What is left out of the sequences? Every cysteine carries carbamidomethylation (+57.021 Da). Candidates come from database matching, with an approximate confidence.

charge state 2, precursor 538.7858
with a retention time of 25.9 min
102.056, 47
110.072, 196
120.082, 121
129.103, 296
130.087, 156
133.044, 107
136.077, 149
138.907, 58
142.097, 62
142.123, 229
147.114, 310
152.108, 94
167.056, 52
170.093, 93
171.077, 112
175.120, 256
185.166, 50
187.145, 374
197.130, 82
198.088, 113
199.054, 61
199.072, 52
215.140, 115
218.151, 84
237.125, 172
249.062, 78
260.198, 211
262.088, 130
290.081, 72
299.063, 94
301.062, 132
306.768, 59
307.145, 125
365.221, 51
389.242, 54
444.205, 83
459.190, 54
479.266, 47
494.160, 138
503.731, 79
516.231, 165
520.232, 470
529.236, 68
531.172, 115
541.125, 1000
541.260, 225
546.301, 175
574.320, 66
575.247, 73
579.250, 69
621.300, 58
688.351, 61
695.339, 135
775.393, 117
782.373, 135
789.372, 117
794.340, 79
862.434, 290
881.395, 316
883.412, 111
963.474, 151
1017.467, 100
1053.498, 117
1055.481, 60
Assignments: 147.114 -> y1, 260.198 -> y2, 389.242 -> y3, 574.320 -> y5, 775.393 -> y7, 862.434 -> y8, 963.474 -> y9, 215.140 -> b2, 129.103 -> y1-H2O, 130.087 -> y1-NH3, 197.130 -> b2-H2O, 187.145 -> a2, 102.056 -> imm. E
Proposed peptide: LTSSNNAELK [0.99]
Chemical formula: C44H77N13O18; Precursor error: +5.7 ppm; Share of listed intensity explained: 25%; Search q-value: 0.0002; Source protein: Uncharacterized protein (CAALFM_C205580WA, Q59T47); Species: Candida albicans; Measured neutral mass: 1075.557 Da

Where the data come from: The sample was prepared from Candida albicans. Sample details: material: isolated mitochondria; extract: FASP trypsin digest. Peptides were generated by digestion with trypsin. The measurements used LTQ Orbitrap Elite as the mass spectrometer and HCD for fragmentation.